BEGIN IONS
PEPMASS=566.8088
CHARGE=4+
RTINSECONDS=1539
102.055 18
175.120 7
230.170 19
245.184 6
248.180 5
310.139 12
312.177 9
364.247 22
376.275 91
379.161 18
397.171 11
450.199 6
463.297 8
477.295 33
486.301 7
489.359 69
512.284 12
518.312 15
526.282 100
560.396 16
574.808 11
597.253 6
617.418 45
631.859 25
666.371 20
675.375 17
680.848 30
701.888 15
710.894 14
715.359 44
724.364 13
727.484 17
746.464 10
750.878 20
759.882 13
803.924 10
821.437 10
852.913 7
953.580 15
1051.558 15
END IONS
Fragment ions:
- immonium E, 102.055
- whole tag, 230.170
- y2(2+), 245.184
- internal PPD, 310.139
- b3-98(2+), 364.247
- y1, 376.275
- internal PPDS, 397.171
- b5-98(2+), 477.295
- y2, 489.359
- b5(2+), 526.282
- y3, 560.396
- b6(2+), 574.808
- internal PPDSAE, 597.253
- y4, 617.418
- b8-98(2+), 631.859
- b9-98(2+), 675.375
- b8(2+), 680.848
- b10-98(2+), 710.894
- b9-18(2+), 715.359
- b9(2+), 724.364
- b3-98, 727.484
- y5, 746.464
- b10-18(2+), 750.878
- b10(2+), 759.882
- b12-98(2+), 803.924
- b12(2+), 852.913
- b5-98, 953.580
- b5, 1051.558
Best hit: [+229.1629]-K[+229.1629]AS[+79.9663]PEPPDSAEGALK[+229.1629]
Conf.: confident, 99%
Formula: C88[13C]12H166N20[15N]3O33P
Mass error: -0.4 ppm
Cleavages seen: 9 of 14
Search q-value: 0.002
Protein match: Probable E3 ubiquitin-protein ligase IRF2BPL (IRF2BPL, Q9H1B7)
Protein positions: 545-559
Organism: Homo sapiens
Precursor neutral mass: 2263.206 Da

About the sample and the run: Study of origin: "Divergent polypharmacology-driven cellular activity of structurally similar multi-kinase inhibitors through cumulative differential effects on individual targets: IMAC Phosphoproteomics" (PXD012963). The biological source of the sample is Homo sapiens. Sample details: strain: NCI-H1155; material: cells; health: lung cancer cell line; dose: 1 µM; time: 3 h; extract: IMAC phosphopeptide enrichment; tmt channels: DMSO vehicle, foretinib, cabozantinib (duplicates each). For digestion, trypsin was used. What were the spectra measured on? Q Exactive.